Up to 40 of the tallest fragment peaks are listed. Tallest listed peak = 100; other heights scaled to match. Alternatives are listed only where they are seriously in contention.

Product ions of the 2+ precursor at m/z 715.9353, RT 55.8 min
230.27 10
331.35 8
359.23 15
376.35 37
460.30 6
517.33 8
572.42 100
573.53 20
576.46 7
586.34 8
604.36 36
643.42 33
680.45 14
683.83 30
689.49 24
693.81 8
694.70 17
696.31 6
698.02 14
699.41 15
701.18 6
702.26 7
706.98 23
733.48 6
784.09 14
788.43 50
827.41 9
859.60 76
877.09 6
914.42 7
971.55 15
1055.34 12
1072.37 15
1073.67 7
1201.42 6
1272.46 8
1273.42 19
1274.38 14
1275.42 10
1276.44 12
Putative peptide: [TMT6plex]-ETGSIAAPVK[TMT6plex] (confident, 99%)
Error: +1.0 ppm | Bond coverage: 7 of 9 | From protein: MBT domain-containing protein 1 (MBTD1, Q05BQ5) | Organism: Homo sapiens | Residues whose order the peaks leave open: I5-A6, P8-V9
Peak annotations:
a(1) 331.35
b(1) 359.23
y(1) 376.35
b(2) 460.30
b(3) 517.33
y(3) 572.42
y(3) iso1 573.53
a(4) 576.46
b(4)-H2O 586.34
b(4) 604.36
y(4) 643.42
a(5) 689.49
b(5)-H2O 699.41
precursor-H2O(2+) 706.98
b(6) 788.43
y(6) 827.41
b(7) 859.60
y(7) 914.42
y(8) 971.55
b(9) 1055.34
y(9) 1072.37

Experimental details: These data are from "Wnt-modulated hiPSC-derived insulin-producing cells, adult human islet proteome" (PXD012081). Derived from Homo sapiens. The sample: run type: fraction series; material: hiPSC-derived pancreatic endocrine cells and adult pancreatic islets (mixed in TMT pool); extract: basic pH reversed-phase peptide fraction. Enzyme: trypsin. These are CID spectra acquired on Orbitrap Fusion. Expect fragment mass errors of up to 0.5 m/z.